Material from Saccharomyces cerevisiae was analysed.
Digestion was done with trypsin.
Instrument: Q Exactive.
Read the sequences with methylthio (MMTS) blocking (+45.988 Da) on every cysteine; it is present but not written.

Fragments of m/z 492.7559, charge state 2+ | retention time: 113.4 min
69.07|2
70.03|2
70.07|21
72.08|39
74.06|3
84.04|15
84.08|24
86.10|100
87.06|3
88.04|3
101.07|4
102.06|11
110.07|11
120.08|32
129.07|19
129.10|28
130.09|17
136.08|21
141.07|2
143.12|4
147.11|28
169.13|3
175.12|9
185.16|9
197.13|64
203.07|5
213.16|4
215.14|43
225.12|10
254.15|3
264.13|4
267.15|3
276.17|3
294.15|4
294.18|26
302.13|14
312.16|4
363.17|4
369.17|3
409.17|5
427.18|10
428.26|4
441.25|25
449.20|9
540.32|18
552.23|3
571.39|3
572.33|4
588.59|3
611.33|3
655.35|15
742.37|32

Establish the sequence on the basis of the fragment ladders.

The neutral mass calculated from the precursor m/z 492.7559 and charge 2+ is 983.497 Da.

y-ion series, C-terminus onward, starting at 19.018 (water plus a proton):
y1 147.11: +128.09 = K
y2 294.18: +147.07 = F
y3 441.25: +147.07 = F
y4 540.32: +99.07 = V
y5 655.35: +115.03 = D
y6 742.37: +87.02 = S
Intact peptide (MH+) less the final y ion: 242.13 = a gap that fits E + L/I, or K + N (order open)

The steps fix [242.13]SDVFFK, where a mass stands for residues that they leave open.

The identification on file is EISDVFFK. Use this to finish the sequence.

242.13 Da is EI, whose residues add up to 242.127.
Calculated mass 983.496 Da; observed 983.497 Da.

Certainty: 99%
Peak identities: 72.08 is V immonium | 84.04 is E-H2O immonium | 84.08 is K-NH3 immonium | 86.10 is L/I immonium | 88.04 is D immonium | 102.06 is a1 | 120.08 is F immonium | 129.10 is y1-H2O | 130.09 is y1-NH3 | 147.11 is y1 | 203.07 is int(SD) | 215.14 is a2 | 225.12 is b2-H2O | 276.17 is y2-H2O | 294.18 is y2 | 302.13 is int(SDV) | 312.16 is b3-H2O | 427.18 is b4-H2O | 441.25 is y3 | 449.20 is int(SDVF) | 540.32 is y4 | 655.35 is y5 | 742.37 is y6